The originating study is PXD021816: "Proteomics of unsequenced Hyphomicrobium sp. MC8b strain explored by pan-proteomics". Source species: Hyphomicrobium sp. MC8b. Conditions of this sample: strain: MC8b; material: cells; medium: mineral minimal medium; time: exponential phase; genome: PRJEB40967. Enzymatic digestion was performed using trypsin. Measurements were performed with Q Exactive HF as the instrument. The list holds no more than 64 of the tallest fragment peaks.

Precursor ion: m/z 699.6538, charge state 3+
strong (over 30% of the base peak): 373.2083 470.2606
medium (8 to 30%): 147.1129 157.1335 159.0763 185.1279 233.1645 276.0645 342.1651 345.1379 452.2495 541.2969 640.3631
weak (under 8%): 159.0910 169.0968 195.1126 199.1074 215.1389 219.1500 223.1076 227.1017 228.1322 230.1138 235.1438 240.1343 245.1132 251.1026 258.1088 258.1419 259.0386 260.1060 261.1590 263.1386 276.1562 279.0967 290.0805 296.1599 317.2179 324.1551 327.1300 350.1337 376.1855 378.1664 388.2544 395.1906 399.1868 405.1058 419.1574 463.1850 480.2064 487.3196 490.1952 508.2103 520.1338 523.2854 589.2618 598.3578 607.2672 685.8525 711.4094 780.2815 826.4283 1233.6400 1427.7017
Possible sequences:
1) SAADYVFLDC[Carbamidomethyl]EDAVAPPEK [0.99]
Modified residues: carbamidomethylation on C10; Calculated mass: 2095.9408 Da; Error: -0.6 ppm; Explained intensity: 73%; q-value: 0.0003; Neutral mass: 2095.940 Da; Residues whose order the peaks leave open: S1-A2, F7-E11
Peak identities:
y1 +K 147.1129
y2 +E 276.1562
y3 +P 373.2083
y4 +P 470.2606
y5 +A 541.2969
y6 +V 640.3631
y7 +A 711.4094
y8 +D 826.4283
b2 +SA 159.0763
b3 +A 230.1138
b4 +D 345.1379
b5 +Y 508.2103
b6 +V 607.2672
y2-H2O 258.1419
y4-H2O 452.2495
y5-H2O 523.2854
b4-H2O 327.1300
b5-H2O 490.1952
b6-H2O 589.2618
a5 480.2064
internal AP 169.0968
internal PP 195.1126
internal PE-CO 199.1074
internal PE 227.1017
internal FL-CO 233.1645
internal YV-CO 235.1438
internal DY-CO 251.1026
internal AAD 258.1088
internal FL 261.1590
internal YV 263.1386
internal DC[Carbamidomethyl] 276.0645
internal DY 279.0967
internal C[Carbamidomethyl]E 290.0805
internal PPE 324.1551
internal ADY 350.1337
internal FLD 376.1855
internal DYV 378.1664
internal APPE 395.1906
internal DC[Carbamidomethyl]E 405.1058
internal DC[Carbamidomethyl]ED 520.1338